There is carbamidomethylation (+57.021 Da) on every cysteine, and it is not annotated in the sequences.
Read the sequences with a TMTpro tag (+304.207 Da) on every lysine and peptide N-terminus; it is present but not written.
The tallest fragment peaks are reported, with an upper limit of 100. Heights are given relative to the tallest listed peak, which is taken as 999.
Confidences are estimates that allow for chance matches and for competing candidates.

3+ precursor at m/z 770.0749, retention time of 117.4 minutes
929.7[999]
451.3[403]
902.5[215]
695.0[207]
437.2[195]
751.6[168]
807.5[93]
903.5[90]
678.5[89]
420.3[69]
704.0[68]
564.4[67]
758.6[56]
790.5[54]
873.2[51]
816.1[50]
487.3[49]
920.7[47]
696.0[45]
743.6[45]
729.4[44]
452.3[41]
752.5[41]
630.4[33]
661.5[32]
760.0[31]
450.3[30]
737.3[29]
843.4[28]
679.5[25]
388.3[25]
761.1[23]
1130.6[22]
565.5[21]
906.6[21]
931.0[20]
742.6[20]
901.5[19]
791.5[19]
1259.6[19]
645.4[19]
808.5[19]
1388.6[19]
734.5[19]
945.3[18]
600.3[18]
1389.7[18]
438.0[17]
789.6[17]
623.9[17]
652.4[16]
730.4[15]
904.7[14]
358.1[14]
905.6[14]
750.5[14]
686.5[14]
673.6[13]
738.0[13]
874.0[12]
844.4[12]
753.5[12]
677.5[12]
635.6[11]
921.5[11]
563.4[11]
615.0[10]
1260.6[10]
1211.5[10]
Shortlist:
  DPQQEPMEEIENLK (prob. 99%)
Mods: only the fixed ones | Error: +5.0 ppm | Bonds covered: 9 of 13 | From protein: Pericentriolar material 1 protein (PCM1, Q15154) | Position in protein: 264-277 | Stretches of unproven order: P2-E5, P6-M7
Marked peaks:
- 420.3: b1
- 451.3: y1
- 452.3: y1 M+1
- 564.4: y2
- 565.5: y2 M+1
- 630.4: b8²⁺
- 661.5: y3-NH3
- 678.5: y3
- 679.5: y3 M+1
- 695.0: b9²⁺ or y9-H2O²⁺
- 704.0: y9²⁺
- 751.6: b10²⁺
- 790.5: y4-NH3
- 791.5: y4-NH3 M+1
- 807.5: y4
- 808.5: y4 M+1
- 816.1: b11²⁺
- 902.5: b5
- 903.5: b5 M+1
- 920.7: y5
- 921.5: y5 M+1
- 929.7: b13²⁺
- 1130.6: b7
- 1259.6: b8
- 1260.6: b8 M+1
- 1388.6: b9
- 1389.7: b9 M+1

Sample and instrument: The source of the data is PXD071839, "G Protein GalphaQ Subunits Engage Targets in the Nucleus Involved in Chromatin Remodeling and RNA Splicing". Origin (species): Homo sapiens. Peptides were generated by digestion with trypsin. Fragment spectra were generated by CID and measured on Orbitrap Fusion. MS2 resolution: low (0.5 m/z tolerance).